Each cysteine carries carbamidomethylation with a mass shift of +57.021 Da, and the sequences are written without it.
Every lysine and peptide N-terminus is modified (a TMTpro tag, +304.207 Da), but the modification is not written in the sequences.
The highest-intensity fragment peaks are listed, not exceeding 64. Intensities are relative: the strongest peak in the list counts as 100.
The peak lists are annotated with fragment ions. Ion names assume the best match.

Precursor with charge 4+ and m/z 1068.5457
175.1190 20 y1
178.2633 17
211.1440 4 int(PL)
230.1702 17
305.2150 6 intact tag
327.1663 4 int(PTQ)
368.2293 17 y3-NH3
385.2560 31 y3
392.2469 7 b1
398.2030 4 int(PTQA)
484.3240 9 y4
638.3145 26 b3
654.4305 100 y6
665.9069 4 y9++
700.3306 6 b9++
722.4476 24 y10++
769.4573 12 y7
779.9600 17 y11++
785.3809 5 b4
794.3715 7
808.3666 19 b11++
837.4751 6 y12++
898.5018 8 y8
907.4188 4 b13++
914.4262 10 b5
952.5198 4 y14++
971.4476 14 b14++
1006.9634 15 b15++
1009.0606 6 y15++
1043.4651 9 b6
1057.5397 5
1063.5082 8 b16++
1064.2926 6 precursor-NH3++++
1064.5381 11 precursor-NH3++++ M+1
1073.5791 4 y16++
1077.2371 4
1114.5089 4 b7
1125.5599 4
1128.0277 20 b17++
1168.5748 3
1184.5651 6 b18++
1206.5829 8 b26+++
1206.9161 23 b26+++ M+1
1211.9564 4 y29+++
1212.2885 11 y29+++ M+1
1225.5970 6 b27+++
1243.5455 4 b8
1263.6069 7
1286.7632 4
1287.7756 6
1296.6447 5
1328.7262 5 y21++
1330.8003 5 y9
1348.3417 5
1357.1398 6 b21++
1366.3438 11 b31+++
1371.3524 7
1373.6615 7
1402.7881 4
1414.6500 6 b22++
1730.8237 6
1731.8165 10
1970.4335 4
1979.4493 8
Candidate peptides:
- SMDFEEAERSEPTQALELTEDDIKEDGIVPLR, high, 99%
Modifications: only the fixed ones
Calculated monoisotopic mass: 4270.1448 Da
Explained intensity: 81%
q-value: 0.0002
Organism: Mus musculus
Precursor neutral mass: 4270.154 Da
Stretches of unproven order: M2-D3, S10-E11, P12-T13, T19-E20, P30-L31

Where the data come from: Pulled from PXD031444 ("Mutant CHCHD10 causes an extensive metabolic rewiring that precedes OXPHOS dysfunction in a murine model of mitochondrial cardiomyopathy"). The sample was sourced from Mus musculus. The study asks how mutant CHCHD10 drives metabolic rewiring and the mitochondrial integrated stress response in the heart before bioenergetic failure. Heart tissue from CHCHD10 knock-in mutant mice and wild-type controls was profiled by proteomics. Sample details: material: heart. Protease: trypsin. Fragmentation by HCD; spectra measured on Orbitrap Fusion Lumos.